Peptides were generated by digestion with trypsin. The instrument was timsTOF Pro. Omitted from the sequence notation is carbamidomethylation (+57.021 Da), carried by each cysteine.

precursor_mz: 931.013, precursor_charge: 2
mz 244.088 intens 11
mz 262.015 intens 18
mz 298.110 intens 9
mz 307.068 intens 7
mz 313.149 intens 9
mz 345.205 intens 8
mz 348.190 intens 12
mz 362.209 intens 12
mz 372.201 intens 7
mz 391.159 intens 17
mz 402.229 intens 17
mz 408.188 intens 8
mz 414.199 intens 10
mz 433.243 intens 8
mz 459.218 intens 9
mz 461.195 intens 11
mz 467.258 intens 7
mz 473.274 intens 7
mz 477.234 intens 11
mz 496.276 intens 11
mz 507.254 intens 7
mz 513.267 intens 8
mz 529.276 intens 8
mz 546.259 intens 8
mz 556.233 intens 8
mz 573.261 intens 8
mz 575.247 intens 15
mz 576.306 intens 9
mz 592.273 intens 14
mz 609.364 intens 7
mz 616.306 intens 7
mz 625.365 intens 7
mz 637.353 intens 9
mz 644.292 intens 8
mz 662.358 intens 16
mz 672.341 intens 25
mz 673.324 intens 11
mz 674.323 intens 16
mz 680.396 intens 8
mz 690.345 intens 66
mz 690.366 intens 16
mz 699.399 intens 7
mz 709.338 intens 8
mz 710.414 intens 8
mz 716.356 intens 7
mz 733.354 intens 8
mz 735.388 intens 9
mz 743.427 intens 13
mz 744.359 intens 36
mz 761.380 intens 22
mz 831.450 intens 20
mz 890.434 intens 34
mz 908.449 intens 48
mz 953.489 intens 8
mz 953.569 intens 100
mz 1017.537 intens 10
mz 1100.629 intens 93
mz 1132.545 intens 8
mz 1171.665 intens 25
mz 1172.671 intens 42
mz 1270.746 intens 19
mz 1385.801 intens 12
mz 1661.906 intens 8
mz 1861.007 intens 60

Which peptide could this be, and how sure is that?
TVFENVAFPLELVGTPK
Confidence: high, 99%

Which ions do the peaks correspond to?
b3 348.190; int. FEN 391.159; y4 402.229; int. ENVA 414.199; b4-H2O 459.218; b4 477.234; b5-H2O 573.261; b6-H2O 672.341; b6-NH3 673.324; b6 690.345; y7 743.427; b7-NH3 744.359; b7 761.380; b8-H2O 890.434; b8 908.449; y9 953.569; y10 1100.629; y11 1171.665; y12 1270.746; parent 1861.007

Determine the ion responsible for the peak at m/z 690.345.
Peak at m/z 690.345, assigned b6: the first 6 residues (TVFENV), charge 1+.

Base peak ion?
The peak at m/z 953.569 is assigned to y9, which represents the last 9 residues (PLELVGTPK), charge 1+.

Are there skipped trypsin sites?
No, none.